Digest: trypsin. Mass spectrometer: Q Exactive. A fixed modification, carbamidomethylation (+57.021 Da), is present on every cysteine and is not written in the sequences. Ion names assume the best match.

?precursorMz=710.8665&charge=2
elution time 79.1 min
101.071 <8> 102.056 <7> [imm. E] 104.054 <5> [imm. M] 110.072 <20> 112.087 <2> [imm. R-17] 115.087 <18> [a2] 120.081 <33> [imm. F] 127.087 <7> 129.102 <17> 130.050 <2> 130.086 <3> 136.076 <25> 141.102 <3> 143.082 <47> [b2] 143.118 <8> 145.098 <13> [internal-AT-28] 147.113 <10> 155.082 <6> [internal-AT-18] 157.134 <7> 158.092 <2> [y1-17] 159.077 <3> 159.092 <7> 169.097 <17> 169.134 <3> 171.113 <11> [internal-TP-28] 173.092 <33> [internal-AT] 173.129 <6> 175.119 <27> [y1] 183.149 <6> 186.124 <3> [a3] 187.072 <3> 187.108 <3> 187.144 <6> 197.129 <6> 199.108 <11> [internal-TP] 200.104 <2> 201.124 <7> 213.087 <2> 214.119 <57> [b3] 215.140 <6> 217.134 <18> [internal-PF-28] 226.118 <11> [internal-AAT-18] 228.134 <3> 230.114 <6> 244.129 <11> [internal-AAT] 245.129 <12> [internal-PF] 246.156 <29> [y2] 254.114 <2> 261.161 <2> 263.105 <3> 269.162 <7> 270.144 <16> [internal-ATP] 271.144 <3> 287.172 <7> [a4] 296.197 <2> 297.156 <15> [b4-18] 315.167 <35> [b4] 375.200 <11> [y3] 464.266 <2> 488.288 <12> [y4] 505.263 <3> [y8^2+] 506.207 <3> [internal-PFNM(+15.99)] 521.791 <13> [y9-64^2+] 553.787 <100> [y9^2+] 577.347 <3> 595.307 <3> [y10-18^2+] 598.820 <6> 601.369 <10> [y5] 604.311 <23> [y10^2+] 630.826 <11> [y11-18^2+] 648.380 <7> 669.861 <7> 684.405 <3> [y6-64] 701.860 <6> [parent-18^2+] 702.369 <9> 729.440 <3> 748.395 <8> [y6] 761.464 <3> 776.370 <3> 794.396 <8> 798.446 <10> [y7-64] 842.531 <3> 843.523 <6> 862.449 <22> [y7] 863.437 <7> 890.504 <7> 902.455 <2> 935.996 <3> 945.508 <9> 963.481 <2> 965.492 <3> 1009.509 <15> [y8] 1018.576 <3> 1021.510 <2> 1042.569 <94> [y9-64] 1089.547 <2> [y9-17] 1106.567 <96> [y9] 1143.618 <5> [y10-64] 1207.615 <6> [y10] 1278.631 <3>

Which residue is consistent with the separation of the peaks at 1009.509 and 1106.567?
A gap of 97.058 fits proline (P), residue mass 97.053.

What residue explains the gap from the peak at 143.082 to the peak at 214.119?
That is a gap of 71.037, so it matches alanine (A) (residue mass 71.037).

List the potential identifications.
AAATPFNM(+15.99)ILEAR
Match confidence: secure
Close rivals: none in contention

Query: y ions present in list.
y1, y2, y3, y4, y5, y6, y7, y8, y9 and y10.

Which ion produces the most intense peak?
The ion at m/z 553.787 is y9^2+, corresponding to the last 9 residues (PFNMILEAR), charge 2+.

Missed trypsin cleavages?
None present.